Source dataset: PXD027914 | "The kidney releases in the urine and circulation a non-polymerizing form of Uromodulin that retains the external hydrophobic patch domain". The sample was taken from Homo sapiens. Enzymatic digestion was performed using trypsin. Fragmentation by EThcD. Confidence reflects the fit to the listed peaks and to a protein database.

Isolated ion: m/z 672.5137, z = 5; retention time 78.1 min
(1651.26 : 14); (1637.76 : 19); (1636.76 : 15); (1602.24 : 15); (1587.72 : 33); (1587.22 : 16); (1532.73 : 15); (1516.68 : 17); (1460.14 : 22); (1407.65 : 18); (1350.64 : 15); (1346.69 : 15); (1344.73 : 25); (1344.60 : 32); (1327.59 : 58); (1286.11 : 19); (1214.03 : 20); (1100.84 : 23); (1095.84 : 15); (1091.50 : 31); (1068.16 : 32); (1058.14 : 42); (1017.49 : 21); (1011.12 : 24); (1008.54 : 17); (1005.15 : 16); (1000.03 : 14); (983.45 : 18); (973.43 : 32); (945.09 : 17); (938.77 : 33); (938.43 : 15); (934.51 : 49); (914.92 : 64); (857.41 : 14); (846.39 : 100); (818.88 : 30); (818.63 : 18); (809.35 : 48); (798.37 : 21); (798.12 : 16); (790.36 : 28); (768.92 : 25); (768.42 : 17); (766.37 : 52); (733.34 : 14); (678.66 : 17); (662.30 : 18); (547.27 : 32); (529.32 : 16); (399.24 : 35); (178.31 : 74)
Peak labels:
529.32 z5
547.27 c5
662.30 c6
733.34 c7
766.37 z12^2
790.36 c8
809.35 c20^3
846.39 c15^2
857.41 z20^3
914.92 c16^2
934.51 z8
938.43 z23^3
938.77 z23^3+i
973.43 c24^3
983.45 c17^2
1011.12 c25^3
1058.14 z26^3
1327.59 c12
1532.73 z12+H
Candidate sequences:
1) AVEETDAGLYTC[+57.0215]NLHHHYC[+57.0215]HLYESLAVR (confidence 90%)
PTMs: carbamidomethylation on C12 and carbamidomethylation on C19
Theoretical neutral mass: 3357.5295 Da
Error: +0.8 ppm
Matched intensity: 48%
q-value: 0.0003
Source protein: Matrix remodeling-associated protein 8 (MXRA8, Q9BRK3)
Protein's organism: Homo sapiens
Measured neutral mass: 3357.532 Da